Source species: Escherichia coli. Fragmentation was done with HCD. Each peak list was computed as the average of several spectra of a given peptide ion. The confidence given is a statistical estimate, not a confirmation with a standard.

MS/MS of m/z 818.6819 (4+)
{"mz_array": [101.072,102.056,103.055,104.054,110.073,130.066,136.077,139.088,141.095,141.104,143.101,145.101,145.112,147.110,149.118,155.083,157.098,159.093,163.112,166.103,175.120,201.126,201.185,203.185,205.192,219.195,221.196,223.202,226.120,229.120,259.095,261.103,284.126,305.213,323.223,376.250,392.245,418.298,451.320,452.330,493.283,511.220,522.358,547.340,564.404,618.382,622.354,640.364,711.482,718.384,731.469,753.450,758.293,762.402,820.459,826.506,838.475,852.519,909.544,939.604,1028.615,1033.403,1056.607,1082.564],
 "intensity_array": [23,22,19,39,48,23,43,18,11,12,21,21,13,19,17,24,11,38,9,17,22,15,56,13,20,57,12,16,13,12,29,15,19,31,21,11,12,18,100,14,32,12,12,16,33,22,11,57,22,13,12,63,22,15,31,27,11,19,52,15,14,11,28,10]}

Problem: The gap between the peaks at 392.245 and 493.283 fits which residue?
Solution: It works out to 101.038, which fits threonine (T) (residue mass 101.048).

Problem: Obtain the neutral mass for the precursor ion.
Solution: 3270.698 Da, from (m/z − 1.00728) × 4.

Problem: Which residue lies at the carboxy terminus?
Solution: Lysine, written K.

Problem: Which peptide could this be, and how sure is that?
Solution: [iTRAQ8plex]-STFIVGFPGETEEDFQMLLDFLK[iTRAQ8plex]
Chance of being right: 99%
Could also be: nothing close

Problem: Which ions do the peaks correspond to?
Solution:
  451.320 y1
  564.404 y2
  711.482 y3
  826.506 y4
  939.604 y5
  392.245 b1
  493.283 b2
  640.364 b3
  753.450 b4
  852.519 b5
  909.544 b6
  1056.607 b7
  622.354 b3-18
  1028.615 a7
  284.126 int. PGE
  101.072 Q immonium
  102.056 E immonium
  104.054 M immonium
  305.213 whole tag
  452.330 y1 M+1